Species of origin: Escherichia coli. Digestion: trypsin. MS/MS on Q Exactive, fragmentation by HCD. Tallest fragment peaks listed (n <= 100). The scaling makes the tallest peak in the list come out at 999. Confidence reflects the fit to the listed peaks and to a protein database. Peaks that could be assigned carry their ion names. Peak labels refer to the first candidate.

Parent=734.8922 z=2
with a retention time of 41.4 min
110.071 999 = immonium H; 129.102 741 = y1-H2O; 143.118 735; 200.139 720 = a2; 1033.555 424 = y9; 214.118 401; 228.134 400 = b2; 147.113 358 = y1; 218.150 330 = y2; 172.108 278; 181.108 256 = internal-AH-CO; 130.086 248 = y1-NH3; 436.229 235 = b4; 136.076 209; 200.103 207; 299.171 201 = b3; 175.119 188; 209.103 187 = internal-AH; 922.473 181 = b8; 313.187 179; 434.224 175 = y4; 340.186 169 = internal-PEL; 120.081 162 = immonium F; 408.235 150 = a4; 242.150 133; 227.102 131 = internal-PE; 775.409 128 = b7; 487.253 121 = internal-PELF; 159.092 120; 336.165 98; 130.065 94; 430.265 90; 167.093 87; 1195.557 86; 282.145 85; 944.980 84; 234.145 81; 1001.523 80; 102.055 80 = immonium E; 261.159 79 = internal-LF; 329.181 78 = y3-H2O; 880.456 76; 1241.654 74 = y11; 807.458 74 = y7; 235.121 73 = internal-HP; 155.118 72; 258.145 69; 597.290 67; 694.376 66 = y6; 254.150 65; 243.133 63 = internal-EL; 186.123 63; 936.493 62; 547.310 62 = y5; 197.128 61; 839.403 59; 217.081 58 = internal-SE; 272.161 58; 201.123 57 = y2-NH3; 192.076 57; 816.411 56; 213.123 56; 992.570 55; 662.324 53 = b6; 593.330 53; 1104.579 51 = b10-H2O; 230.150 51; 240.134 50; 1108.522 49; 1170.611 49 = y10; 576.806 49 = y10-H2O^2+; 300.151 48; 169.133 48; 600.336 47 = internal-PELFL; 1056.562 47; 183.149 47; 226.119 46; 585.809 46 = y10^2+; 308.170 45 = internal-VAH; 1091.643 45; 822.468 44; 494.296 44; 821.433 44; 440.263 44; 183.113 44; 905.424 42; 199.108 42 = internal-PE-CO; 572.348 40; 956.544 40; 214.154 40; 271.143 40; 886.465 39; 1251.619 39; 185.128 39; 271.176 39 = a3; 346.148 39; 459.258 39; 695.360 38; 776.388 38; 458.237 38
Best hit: (cam)-AVAHPELFLSEAK - 75%; else anything else - 25%
Neutral mass: 1467.770 Da